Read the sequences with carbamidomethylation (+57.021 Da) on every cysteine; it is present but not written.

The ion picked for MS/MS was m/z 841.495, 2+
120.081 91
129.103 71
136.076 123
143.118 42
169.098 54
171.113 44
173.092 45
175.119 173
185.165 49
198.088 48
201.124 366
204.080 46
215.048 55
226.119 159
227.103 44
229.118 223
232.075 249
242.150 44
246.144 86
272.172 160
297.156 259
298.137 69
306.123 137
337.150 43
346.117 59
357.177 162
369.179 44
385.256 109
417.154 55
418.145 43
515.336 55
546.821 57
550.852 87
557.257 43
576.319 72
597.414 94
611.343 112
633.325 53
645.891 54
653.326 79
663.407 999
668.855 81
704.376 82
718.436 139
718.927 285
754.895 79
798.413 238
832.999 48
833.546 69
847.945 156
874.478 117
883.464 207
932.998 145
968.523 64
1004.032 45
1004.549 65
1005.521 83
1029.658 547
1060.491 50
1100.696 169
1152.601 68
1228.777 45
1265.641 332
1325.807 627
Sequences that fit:
  DIQPQAPVHVLVIPR (firm)
Mods: none
Chemical formula: C77H128N22O20
Share of listed intensity explained: 54%
Residues the ladder does not order: D1-I2, P4-Q5, P7-V10, L11-V12
Peaks accounted for: {"int(AP)": 169.098, "y1": 175.119, "a2": 201.124, "int(QP)": 226.119, "b2": 229.118, "int(IQ)": 242.150, "y2": 272.172, "int(PQA)": 297.156, "b3": 357.177, "y3": 385.256, "y9(2+)": 515.336, "y10(2+)": 550.852, "y5": 597.414, "b6": 653.326, "y12(2+)": 663.407, "y13-NH3(2+)": 718.927, "y9": 1029.658, "y10": 1100.696, "y12": 1325.807}

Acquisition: The sample: organism: Synechococcus; treatment: cyanophage infection. The protease used was trypsin. Note that the data were acquired on Q Exactive with HCD fragmentation.